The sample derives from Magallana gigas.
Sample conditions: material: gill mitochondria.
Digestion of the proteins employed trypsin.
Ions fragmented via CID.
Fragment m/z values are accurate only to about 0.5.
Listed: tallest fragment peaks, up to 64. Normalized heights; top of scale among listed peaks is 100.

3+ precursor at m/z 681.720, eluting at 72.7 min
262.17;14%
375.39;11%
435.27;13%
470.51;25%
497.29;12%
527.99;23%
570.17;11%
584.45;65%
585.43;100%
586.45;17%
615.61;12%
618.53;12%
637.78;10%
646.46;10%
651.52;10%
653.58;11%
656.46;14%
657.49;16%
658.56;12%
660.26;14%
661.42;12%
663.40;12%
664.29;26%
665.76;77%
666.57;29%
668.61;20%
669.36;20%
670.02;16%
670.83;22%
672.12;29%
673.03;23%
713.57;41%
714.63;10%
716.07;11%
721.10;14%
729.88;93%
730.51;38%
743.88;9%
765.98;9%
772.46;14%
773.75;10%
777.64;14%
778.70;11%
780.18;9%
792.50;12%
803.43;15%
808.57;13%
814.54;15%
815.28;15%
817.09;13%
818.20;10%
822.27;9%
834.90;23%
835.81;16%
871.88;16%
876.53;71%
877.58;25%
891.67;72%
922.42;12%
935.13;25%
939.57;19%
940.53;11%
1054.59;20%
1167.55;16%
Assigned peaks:
262.17 y2 +SR
375.39 y3 +L
585.43 y5 +PI
713.57 y6 +Q
876.53 y7 +Y
618.53 y10^2 +MDI
497.29 b5
808.57 b8 +PLT
939.57 b9 +M
470.51 b9^2
1054.59 b10 +D
527.99 b10^2
584.45 b11^2 +I
665.76 b12^2 +Y
729.88 b13^2 +Q
834.90 b15^2 +PI
891.67 b16^2 +L
721.10 b13-18^2
935.13 b17^2 or y17-18^2
586.45 y5+i
714.63 y6+i
877.58 y7+i
940.53 b9+i
Leading candidate: RGVLAPLTMDIYQPILSR (almost certain)
PTMs: none
Formula: C92H155N25O25S
Monoisotopic mass: 2042.1347 Da
Backbone bonds with an ion: 9 of 17
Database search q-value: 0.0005
Measured neutral mass: 2042.138 Da
Residues the ladder does not order: R1-A5, P6-T8, P14-I15, S17-R18